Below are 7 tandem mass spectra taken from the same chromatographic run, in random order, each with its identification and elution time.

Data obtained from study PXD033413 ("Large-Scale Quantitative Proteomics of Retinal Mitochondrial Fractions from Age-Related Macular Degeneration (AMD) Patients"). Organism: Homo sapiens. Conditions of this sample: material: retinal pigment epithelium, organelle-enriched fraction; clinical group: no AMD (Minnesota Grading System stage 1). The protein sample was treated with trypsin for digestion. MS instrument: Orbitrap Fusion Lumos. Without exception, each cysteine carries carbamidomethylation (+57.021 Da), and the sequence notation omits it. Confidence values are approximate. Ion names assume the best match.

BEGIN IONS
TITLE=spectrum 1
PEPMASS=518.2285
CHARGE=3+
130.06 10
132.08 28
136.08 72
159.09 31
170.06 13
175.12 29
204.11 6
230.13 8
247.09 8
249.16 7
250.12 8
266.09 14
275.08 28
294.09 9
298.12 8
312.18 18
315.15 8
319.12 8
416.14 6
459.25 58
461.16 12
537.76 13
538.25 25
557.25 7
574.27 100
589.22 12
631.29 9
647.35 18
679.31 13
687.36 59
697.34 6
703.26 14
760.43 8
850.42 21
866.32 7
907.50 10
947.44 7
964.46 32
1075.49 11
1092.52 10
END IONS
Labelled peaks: immonium Y = 136.08 | immonium W = 159.09 | y1 = 175.12 | y3^2 = 230.13 | a2 = 247.09 | b2 = 275.08 | y2 = 312.18 | int(WQ) = 315.15 | y3 = 459.25 | b3 = 461.16 | y8-18^2 = 537.76 | y8-17^2 = 538.25 | y4-17 = 557.25 | y4 = 574.27 | b4 = 589.22 | y9-17^2 = 631.29 | y5 = 687.36 | b5 = 703.26 | y6 = 850.42 | b6 = 866.32 | y7-17 = 947.44 | y7 = 964.46 | y8-17 = 1075.49 | y8 = 1092.52
Top candidate: NCWQNYLDFHR, probability 99%
Retention time: 74.5 min

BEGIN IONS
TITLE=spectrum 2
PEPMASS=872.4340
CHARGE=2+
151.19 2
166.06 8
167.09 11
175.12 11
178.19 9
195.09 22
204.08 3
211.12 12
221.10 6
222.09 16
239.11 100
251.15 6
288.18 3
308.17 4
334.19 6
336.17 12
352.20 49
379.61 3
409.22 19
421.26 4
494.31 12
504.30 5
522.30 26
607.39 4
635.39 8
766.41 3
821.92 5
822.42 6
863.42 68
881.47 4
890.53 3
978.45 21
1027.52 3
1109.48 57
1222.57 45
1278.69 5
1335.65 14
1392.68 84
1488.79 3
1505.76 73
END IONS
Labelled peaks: y1 = 175.12 | a2 = 211.12 | b2-18 = 221.10 | b2 = 239.11 | int(HL) = 251.15 | int(HLG) = 308.17 | b3-18 = 334.19 | b3 = 352.20 | b4 = 409.22 | int(HLGL) = 421.26 | a5 = 494.31 | b5 = 522.30 | a6 = 607.39 | b6 = 635.39 | y14^2 = 821.92 | y14^2 M+1 = 822.42 | y7 = 863.42 | y8 = 978.45 | y9 = 1109.48 | y10 = 1222.57 | y11 = 1335.65 | y12 = 1392.68 | y13 = 1505.76
Top candidate: THLGLIMDGWNSMIR, probability 99%
Retention time: 113.7 min

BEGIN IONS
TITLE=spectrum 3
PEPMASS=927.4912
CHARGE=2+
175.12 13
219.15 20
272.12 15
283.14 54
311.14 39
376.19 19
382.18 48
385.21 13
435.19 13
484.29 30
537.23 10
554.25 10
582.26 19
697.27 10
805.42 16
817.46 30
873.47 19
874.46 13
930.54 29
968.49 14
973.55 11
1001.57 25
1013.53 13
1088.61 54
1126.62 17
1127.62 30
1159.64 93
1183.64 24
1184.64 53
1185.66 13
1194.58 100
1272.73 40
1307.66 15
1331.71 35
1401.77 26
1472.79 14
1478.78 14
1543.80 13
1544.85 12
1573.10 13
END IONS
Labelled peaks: int(AAE) = 272.12 | a2 = 283.14 | b2 = 311.14 | b3 = 382.18 | int(AAEI) = 385.21 | y4 = 484.29 | b5 = 582.26 | y7 = 817.46 | y8 = 930.54 | y9 = 1001.57 | y10 = 1088.61 | y11 = 1159.64 | y12 = 1272.73 | y13 = 1401.77
Top candidate: FYAAEIASALGYLHSIK, probability 99%
Looks chimeric with: FVEFFGPGVAQLSIADR, 2+, precursor 926.98. Ions: y1 = 175.12 | b3 = 376.19 | y8 = 873.47 | y11 = 1126.62 | y12 = 1183.64
Retention time: 135.6 min

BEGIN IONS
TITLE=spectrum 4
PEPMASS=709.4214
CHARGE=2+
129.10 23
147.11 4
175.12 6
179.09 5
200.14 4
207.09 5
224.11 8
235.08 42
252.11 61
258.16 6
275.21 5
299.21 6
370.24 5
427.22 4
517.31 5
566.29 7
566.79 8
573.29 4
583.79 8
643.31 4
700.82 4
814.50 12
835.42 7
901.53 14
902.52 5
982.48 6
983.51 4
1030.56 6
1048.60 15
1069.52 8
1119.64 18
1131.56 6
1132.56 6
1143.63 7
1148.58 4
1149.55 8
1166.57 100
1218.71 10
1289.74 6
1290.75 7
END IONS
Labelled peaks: y1-18 = 129.10 | y1 = 147.11 | b2 = 200.14 | y2 = 275.21 | b3 = 299.21 | b4 = 370.24 | int(PVTE) = 427.22 | b5 = 517.31 | y7 = 814.50 | b10 = 1030.56 | y9 = 1048.60 | y10 = 1119.64 | b11 = 1143.63 | y11 = 1218.71 | y12 = 1289.74 | y12 M+1 = 1290.75
Top candidate: KAVAFSPVTELKK, probability 99%
Looks chimeric with: NHPSFYVFNHR, 2+, precursor 709.34. Ions: y1 = 175.12 | b2 = 252.11 | y4 = 573.29 | y6 = 835.42 | y7 = 982.48 | y8 = 1069.52 | y9 = 1166.57
Retention time: 37.0 min

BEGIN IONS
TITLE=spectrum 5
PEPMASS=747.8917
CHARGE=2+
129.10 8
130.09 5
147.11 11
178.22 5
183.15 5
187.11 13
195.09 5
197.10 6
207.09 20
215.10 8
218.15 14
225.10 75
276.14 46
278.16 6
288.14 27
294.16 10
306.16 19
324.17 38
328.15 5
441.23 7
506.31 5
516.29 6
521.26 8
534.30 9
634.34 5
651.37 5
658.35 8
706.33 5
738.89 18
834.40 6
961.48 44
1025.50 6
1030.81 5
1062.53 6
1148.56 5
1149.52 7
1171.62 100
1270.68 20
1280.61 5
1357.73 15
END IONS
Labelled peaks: y1-18 = 129.10 | y1-17 = 130.09 | y1 = 147.11 | int(SV) = 187.11 | a2 = 197.10 | b2-18 = 207.09 | y2 = 218.15 | b2 = 225.10 | b3-18 = 306.16 | b3 = 324.17 | int(PTE) = 328.15 | int(LPTE) = 441.23 | a5 = 506.31 | b5-18 = 516.29 | y5 = 521.26 | b5 = 534.30 | y6 = 634.34 | int(PLPTEL) = 651.37 | prec-18^2 = 738.89 | y9 = 961.48 | y11 = 1171.62 | y12 = 1270.68 | y13 = 1357.73
Top candidate: HSVPLPTELSSEAK, probability 99%
Retention time: 47.5 min

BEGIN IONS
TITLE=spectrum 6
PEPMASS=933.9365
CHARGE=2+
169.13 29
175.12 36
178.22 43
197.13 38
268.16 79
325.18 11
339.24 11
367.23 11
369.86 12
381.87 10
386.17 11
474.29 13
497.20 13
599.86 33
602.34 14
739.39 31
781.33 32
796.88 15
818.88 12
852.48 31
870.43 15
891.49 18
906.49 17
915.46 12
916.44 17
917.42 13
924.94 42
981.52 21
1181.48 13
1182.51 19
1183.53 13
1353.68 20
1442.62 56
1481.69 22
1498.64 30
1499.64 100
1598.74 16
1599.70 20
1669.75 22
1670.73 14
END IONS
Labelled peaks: y1 = 175.12 | b3 = 386.17 | y3 = 474.29 | b5-17 = 497.20 | y4 = 602.34 | y5 = 739.39 | y13-17^2 = 796.88 | y6 = 852.48 | prec-18^2 = 924.94 | y7 = 981.52 | y12 = 1481.69
Top candidate: QEQGAENEELHQLWR, probability 99%
Retention time: 53.5 min

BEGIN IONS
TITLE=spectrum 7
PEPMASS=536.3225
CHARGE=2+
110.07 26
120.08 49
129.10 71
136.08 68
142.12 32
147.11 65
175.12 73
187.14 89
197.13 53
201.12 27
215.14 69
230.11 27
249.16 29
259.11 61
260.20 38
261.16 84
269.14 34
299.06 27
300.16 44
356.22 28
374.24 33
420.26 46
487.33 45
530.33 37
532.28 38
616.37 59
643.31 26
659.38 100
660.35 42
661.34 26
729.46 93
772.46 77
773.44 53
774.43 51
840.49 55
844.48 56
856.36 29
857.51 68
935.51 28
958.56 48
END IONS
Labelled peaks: y1-18 = 129.10 | y1 = 147.11 | a2 = 187.14 | b2-18 = 197.13 | b2 = 215.14 | int(TQ) = 230.11 | y2 = 261.16 | y6-18^2 = 356.22 | y3 = 374.24 | y7-18^2 = 420.26 | y4 = 487.33 | y5 = 616.37 | y6 = 729.46 | y7-17 = 840.49 | y7 = 857.51 | y8 = 958.56
Top candidate: LTQLELINK, probability 99%
Retention time: 60.4 min